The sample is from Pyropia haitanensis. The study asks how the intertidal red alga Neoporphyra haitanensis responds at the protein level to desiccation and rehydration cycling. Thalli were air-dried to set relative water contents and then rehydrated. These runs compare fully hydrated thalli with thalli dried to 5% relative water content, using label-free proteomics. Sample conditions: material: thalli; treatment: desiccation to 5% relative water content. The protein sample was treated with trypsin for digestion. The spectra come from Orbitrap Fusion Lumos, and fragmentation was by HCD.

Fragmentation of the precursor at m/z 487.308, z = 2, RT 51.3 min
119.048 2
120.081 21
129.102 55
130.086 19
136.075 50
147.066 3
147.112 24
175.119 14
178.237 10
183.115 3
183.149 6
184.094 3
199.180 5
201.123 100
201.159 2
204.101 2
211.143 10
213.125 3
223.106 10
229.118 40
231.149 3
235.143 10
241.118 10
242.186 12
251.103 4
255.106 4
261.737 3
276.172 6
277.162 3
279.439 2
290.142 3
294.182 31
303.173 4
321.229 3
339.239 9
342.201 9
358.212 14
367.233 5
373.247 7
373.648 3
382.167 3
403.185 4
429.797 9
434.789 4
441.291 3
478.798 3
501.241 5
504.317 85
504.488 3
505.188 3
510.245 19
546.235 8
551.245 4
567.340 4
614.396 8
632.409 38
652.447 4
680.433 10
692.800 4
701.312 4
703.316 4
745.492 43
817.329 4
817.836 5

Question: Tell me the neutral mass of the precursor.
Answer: The m/z less the proton mass (1.00728), all multiplied by 2, is 972.601 Da.

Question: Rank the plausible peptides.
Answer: DLLKPIFK
Probability: 99%

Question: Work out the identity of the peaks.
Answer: Imm-F (120.081); y1-H2O+ (129.102); y1-NH3+ (130.086); y1+ (147.112); internal PI-CO (183.149); a2+ (201.123); internal PI (211.143); b2+ (229.118); internal LK (242.186); y2-H2O+ (276.172); y2+ (294.182); internal LKP (339.239); b3+ (342.201); internal PIF (358.212); y6++ (373.247); y7++ (429.797); precursor-NH3++ (478.798); y4+ (504.317); b5+ (567.340); y5+ (632.409); b6+ (680.433); y6+ (745.492)

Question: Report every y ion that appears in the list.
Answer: y1, y2, y4, y5, y6 and y7.